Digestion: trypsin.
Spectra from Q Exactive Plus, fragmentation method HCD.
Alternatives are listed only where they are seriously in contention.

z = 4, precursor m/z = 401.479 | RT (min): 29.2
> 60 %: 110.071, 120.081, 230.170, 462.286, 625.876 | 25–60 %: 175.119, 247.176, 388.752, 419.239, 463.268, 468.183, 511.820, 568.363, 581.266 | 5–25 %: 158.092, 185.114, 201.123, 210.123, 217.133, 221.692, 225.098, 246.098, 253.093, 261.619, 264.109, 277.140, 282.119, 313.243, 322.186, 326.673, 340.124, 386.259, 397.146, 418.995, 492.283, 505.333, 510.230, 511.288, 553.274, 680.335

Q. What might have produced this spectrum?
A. AGSHDLVFK(tmt)PFR (99%)

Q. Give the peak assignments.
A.
462.286: y5(2+)
230.170: whole tag
625.876: y8(2+)
120.081: immonium F
110.071: immonium H
175.119: y1
419.239: y3
568.363: y7(2+)
511.820: y6(2+)
388.752: y4(2+)
463.268: y9(3+)
468.183: b5
581.266: b6
397.146: internal GSHD
253.093: internal HD
225.098: internal SH
505.333: internal FK(tmt)
210.123: y3(2+)
322.186: y2
511.288: y11(3+)
553.274: a6
282.119: internal GSH
340.124: internal SHD
158.092: y1-NH3
680.335: b7
492.283: y10(3+)
264.109: internal GSH-H2O

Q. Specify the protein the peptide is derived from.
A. Bifunctional chorismate mutase/prephenate dehydratase (pheA, A0ABX6NGV6), residues 55 to 66 (shared; other genes: 1).

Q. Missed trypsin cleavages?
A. The peptide contains none.